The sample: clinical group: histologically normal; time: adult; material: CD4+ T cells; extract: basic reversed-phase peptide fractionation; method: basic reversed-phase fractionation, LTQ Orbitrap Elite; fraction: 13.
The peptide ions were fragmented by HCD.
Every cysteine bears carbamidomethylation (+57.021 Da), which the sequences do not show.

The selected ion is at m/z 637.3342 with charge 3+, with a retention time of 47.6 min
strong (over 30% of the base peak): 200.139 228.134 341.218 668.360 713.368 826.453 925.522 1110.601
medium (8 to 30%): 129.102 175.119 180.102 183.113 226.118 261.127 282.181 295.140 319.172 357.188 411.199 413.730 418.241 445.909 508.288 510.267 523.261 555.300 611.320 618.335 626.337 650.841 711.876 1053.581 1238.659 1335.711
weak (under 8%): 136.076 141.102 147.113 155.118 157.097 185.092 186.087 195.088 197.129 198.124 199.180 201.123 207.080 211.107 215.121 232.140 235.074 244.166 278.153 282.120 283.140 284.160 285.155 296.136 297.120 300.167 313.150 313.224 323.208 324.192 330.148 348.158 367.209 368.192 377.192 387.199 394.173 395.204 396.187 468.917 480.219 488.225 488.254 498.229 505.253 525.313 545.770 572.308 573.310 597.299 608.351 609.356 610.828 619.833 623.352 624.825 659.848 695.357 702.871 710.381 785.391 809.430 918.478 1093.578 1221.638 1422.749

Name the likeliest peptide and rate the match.
1. NLLM(ox)SPQGQVLSAHVSGR (very strong, 99%)

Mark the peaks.
y1 (175.119), y2 (232.140), y3 (319.172), y4 (418.241), y5 (555.300), y5++ (278.153), y6 (626.337), y7 (713.368), y7++ (357.188), y8 (826.453), y8++ (413.730), y9 (925.522), y10 (1053.581), y11 (1110.601), y12 (1238.659), y12++ (619.833), y13 (1335.711), y13++ (668.360), y14 (1422.749), y14++ (711.876), y15++ (785.391), b2 (228.134), b3 (341.218), b4 (488.254), y7-H2O (695.357), y8-NH3 (809.430), y11-NH3 (1093.578), y12-NH3 (1221.638), y12-H2O++ (610.828), y12-NH3++ (611.320), y13-NH3++ (659.848), y14-H2O++ (702.871), b2-NH3 (211.107), b3-H2O (323.208), b3-NH3 (324.192), a2 (200.139), a3 (313.224), int(SP-CO) (157.097), int(LS-H2O) (183.113), int(SP) (185.092), int(QG) (186.087), int(PQ-CO) (198.124), int(LS) (201.123), int(M(ox)S-CO) (207.080), int(PQ) (226.118), int(M(ox)S) (235.074), int(LM(ox)) (261.127), int(PQG) (283.140), int(GQV) (285.155), int(SPQ-H2O) (295.140), int(SAH) (296.136), int(SPQ) (313.150), int(LM(ox)S-H2O) (330.148), int(LM(ox)S) (348.158), int(SAHV) (395.204), int(PQGQ) (411.199), int(PQGQV) (510.267), int(PQGQVL) (623.352)

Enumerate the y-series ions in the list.
y1, y2, y3, y4, y5, y6, y7, y8, y9, y10, y11, y12, y13, y14 and y15.

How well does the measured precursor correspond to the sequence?
The calculated m/z comes out at 637.3353, for an error of -1.7 ppm.

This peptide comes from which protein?
AP-2 complex subunit mu (AP2M1, Q96CW1), residues 182 to 199.